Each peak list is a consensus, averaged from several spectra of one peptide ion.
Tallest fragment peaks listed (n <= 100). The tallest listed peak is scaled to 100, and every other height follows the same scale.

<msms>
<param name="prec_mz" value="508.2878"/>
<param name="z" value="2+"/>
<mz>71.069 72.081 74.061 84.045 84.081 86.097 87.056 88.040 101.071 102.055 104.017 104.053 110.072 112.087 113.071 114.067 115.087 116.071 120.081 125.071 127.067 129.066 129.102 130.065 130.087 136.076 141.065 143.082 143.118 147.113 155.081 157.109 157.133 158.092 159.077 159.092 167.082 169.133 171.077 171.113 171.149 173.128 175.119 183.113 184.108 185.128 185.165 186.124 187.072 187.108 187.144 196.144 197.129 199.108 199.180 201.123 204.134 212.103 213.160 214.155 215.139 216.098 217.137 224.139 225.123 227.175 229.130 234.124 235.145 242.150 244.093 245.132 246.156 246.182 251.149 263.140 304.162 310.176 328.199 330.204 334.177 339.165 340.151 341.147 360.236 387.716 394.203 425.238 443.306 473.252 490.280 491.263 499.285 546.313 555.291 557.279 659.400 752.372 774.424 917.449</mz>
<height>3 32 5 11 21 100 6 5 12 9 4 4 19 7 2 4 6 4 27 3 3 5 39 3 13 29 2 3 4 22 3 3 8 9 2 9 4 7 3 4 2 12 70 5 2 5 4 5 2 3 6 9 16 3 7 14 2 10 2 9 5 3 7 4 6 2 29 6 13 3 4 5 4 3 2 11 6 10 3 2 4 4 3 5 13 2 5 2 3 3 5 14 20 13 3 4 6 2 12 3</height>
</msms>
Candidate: QLDLWGKR, probability 99%
Bonds covered: 5 of 7; Order not shown by the fragments: Q1-L2, G6-K7
Interpreted peaks: 86.097 = immonium L/I | 175.119 = y1 | 84.081 = immonium K-NH3 | 499.285 = p-H2O(2+) | 546.313 = y4 | 360.236 = y3 | 774.424 = y6 | 101.071 = a1 | 84.045 = immonium Q-NH3 | 214.155 = a2 | 159.092 = immonium W | 158.092 = y1-NH3 | 112.087 = immonium R-NH3 | 225.123 = b2-NH3 | 659.400 = y5 | 88.040 = immonium D | 224.139 = b2-H2O | 339.165 = b3-H2O | 340.151 = b3-NH3 | 242.150 = b2 | 157.109 = y1-H2O | 330.204 = y5(2+) | 387.716 = y6(2+)

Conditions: Taxonomy: Escherichia coli. Fragmentation was carried out by HCD.